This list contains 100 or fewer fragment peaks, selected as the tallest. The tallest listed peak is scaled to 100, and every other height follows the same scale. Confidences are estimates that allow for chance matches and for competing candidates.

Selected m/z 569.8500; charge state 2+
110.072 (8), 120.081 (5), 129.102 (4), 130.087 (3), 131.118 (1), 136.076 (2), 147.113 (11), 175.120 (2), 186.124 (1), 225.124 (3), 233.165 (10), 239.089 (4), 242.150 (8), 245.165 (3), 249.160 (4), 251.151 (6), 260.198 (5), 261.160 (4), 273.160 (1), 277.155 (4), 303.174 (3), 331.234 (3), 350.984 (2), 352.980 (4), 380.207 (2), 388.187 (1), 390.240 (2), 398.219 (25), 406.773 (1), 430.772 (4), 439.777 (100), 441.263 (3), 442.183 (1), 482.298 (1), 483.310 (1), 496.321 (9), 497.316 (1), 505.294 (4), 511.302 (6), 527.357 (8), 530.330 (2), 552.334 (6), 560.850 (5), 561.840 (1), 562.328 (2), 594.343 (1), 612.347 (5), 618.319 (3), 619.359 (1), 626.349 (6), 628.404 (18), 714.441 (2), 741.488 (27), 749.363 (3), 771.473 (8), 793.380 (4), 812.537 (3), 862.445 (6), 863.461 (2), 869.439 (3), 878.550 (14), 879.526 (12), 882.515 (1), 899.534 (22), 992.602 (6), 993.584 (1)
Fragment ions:
- y1 +K, 147.11
- y2 +I, 260.20
- y3 +A, 331.23
- y5 +PV, 527.36
- y6 +T, 628.40
- y7 +L, 741.49
- y8 +H, 878.55
- y8²⁺, 439.78
- y9²⁺ +L, 496.32
- b2 +FL, 261.16
- b3 +H, 398.22
- b4 +L, 511.30
- b5 +T, 612.35
- b9, 992.60
- y1-H2O, 129.10
- y1-NH3, 130.09
- y8-H2O²⁺, 430.77
- b3-H2O, 380.21
- b5-H2O, 594.34
- a2, 233.17
- a4, 483.31
- parent-H2O²⁺, 560.85
- int(LH), 251.15
- imm(H), 110.07
- imm(F), 120.08
Match: FLHLTPVAIK
Confidence: 90%
Modifications: none
Formula: C56H91N13O12
Bonds covered: 8 of 9
Source protein: Small ribosomal subunit protein mS35 (MRPS35, P82673)
Species: Homo sapiens
Precursor neutral mass: 1137.685 Da
Order not shown by the fragments: P6-V7

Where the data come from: Sample species: Homo sapiens. Peptides were fragmented with HCD.